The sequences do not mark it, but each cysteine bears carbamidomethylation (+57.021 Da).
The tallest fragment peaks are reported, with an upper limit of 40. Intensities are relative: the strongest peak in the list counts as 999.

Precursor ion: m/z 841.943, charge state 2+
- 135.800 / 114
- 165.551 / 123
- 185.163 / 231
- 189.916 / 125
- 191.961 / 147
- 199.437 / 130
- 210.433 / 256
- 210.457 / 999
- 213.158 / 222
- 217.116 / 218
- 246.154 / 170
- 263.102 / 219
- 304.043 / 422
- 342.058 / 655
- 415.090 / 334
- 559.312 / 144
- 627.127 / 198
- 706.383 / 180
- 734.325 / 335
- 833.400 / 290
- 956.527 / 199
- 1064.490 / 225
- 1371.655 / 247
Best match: VLVDDNAIHFIAEAR
Match confidence: 90%
PTMs: none
Chemical formula: C75H119N21O23
Matched intensity: 23%
Bond coverage: 6 of 14
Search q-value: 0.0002
Protein match: Uncharacterized protein (TGME49_209600, A0A125YSN3)
Protein positions: 127-141
Species: Toxoplasma gondii
Precursor neutral mass: 1681.871 Da
Marked peaks:
- 135.800 / 114 "unknown"
- 165.551 / 123 "unknown"
- 185.163 / 231 "a2"
- 189.916 / 125 "unknown"
- 191.961 / 147 "unknown"
- 199.437 / 130 "unknown"
- 210.433 / 256 "unknown"
- 210.457 / 999 "unknown"
- 213.158 / 222 "b2"
- 217.116 / 218 "unknown"
- 246.154 / 170 "y2"
- 263.102 / 219 "unknown"
- 304.043 / 422 "unknown"
- 342.058 / 655 "unknown"
- 415.090 / 334 "unknown"
- 559.312 / 144 "y5"
- 627.127 / 198 "unknown"
- 706.383 / 180 "y6"
- 734.325 / 335 "unknown"
- 833.400 / 290 "unknown"
- 956.527 / 199 "y8"
- 1064.490 / 225 "unknown"
- 1371.655 / 247 "y12"

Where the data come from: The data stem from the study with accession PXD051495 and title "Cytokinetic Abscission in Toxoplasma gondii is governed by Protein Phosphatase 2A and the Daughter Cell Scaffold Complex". Source species: Toxoplasma gondii. Proteins were proteolysed with trypsin. The instrument used was Q Exactive HF.